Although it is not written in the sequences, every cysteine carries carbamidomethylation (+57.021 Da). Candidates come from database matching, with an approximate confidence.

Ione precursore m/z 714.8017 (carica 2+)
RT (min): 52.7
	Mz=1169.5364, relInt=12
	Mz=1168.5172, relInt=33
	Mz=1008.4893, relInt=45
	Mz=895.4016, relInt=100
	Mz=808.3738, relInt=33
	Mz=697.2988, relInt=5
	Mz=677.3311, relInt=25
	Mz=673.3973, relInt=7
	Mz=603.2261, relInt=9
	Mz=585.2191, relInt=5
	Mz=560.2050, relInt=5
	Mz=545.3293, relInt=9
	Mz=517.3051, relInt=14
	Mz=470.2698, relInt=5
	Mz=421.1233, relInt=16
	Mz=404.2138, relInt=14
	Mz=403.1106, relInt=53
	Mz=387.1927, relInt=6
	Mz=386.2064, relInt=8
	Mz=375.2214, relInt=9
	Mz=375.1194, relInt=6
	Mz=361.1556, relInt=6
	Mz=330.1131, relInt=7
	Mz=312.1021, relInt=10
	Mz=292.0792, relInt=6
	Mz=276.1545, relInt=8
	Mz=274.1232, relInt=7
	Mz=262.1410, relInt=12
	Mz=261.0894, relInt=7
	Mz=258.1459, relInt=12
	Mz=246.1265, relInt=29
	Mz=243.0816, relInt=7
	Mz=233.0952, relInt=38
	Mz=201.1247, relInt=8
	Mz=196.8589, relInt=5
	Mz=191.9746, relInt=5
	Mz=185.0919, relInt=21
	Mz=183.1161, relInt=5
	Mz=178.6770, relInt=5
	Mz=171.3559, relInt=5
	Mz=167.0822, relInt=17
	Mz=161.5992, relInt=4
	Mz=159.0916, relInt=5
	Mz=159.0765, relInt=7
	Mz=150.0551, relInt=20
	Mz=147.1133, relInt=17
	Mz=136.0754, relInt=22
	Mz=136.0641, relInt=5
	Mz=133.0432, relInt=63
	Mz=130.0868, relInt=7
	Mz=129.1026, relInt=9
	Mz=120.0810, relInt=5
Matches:
1) EMCLSMCLQEK [99%]
Backbone bonds with an ion: 9 of 10 | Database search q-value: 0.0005 | Measured neutral mass: 1427.589 Da | Order taken from the database: E1-M2
Peak identities:
y1: 147.11
y2: 276.15
y3: 404.21
y4: 517.31
y5: 677.33
y6: 808.37
y7: 895.40
y8: 1008.49
y9: 1168.52
b2: 261.09
b3: 421.12
y1-H2O: 129.10
y1-NH3: 130.09
y2-H2O: 258.15
y3-H2O: 386.21
y3-NH3: 387.19
b2-H2O: 243.08
b3-H2O: 403.11
b5-H2O: 603.23
a2: 233.10
int(LS): 201.12
int(CL-CO): 246.13
int(CL): 274.12
int(MC): 292.08
int(CLS): 361.16
imm(C(cam)): 133.04

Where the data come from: The study covers Lathyrus oleraceus and Aspergillus oryzae RIB40. Sample conditions: material: aqueous extract of colonized pea; time: 7 days; medium: whole yellow pea (solid-state fermentation). Digestion of the proteins employed trypsin. The instrument used was Orbitrap Exploris 480.